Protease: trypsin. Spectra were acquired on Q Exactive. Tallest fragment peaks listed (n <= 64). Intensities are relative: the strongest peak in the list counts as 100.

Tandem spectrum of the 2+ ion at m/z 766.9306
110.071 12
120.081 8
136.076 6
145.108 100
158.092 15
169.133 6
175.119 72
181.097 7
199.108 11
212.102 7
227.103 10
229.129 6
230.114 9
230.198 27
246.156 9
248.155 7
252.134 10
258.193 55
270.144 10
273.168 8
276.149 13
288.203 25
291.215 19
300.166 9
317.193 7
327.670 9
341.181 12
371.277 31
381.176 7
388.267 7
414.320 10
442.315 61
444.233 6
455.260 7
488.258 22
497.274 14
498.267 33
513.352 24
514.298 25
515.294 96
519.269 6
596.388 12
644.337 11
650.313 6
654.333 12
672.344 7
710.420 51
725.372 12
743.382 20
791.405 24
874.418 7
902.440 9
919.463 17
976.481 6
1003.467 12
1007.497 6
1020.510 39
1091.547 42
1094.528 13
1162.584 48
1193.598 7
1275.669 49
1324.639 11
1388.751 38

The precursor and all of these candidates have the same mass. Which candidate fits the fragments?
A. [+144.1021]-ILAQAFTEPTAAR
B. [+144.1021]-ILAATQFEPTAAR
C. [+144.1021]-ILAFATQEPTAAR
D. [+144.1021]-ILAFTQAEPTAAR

Result: B, [+144.1021]-ILAATQFEPTAAR. Looking at matched b and y ions, we get 11 for A, 15 for B, 11 for C and 11 for D.

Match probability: 0.99
Peak annotations:
imm(F) 120.08
intact tag 145.11
y1-NH3 158.09
y1 175.12
internal PT-H2O 181.10
internal PT 199.11
internal TQ-H2O 212.10
internal EP 227.10
y2-NH3 229.13
internal TQ 230.11
a1 230.20
y2 246.16
internal PTA-H2O 252.13
b1 258.19
internal PTA 270.14
y3-NH3 300.17
y3 317.19
internal PTAA 341.18
b2 371.28
a3 414.32
b3 442.32
y5-NH3 498.27
b4 513.35
y5 515.29
b5-H2O 596.39
y6 644.34
y7 791.41
y8-NH3 902.44
y8 919.46
y9 1020.51
y10 1091.55
y11 1162.58
y12 1275.67